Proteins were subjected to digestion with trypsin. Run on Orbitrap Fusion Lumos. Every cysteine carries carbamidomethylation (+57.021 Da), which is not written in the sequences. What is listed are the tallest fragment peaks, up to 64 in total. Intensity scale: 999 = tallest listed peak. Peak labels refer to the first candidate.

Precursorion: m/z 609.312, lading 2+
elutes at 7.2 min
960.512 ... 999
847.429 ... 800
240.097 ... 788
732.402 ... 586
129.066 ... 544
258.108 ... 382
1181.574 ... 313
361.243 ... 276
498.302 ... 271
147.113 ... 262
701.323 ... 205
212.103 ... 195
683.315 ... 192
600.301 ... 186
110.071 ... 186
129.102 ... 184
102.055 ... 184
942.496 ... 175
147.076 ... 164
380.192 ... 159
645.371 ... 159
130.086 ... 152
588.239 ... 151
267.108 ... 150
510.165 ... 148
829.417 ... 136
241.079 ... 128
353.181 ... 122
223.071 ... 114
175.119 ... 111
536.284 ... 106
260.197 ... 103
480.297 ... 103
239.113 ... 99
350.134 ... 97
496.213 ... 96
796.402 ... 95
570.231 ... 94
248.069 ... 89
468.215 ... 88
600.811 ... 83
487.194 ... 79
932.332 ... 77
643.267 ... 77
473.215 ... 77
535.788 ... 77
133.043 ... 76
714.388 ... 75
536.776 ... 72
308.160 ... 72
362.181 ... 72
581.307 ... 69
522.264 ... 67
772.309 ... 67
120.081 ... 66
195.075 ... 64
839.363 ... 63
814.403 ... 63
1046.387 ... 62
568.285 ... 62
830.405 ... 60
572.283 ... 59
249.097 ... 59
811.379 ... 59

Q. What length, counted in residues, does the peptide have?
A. It has 10 residues.

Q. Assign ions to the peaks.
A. 147.113 (y1 +K) | 260.197 (y2 +L) | 361.243 (y3 +T) | 498.302 (y4 +H) | 645.371 (y5 +F) | 732.402 (y6 +S) | 847.429 (y7 +D) | 960.512 (y8 +L) | 258.108 (b2 +EQ) | 129.102 (y1-H2O) | 130.086 (y1-NH3) | 714.388 (y6-H2O) | 829.417 (y7-H2O) | 830.405 (y7-NH3) | 942.496 (y8-H2O) | 535.788 (y9-H2O++) | 240.097 (b2-H2O) | 241.079 (b2-NH3) | 353.181 (b3-H2O) | 839.363 (b7-H2O) | 102.055 (a1) | 600.301 (p-H2O++) | 239.113 (int. HT) | 350.134 (int. DSF) | 473.215 (int. SFHT) | 487.194 (int. DSFH) | 110.071 (imm H) | 120.081 (imm F)

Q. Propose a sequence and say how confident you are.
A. EQLDSFHTLK - 99%

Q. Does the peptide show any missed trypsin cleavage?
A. None.

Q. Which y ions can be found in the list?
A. y1, y2, y3, y4, y5, y6, y7 and y8.

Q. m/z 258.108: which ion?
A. m/z 258.108 = b2; the first 2 residues (EQ), charge 1+.

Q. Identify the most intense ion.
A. m/z 960.512: y8, the last 8 residues (LDSFHTLK), charge 1+.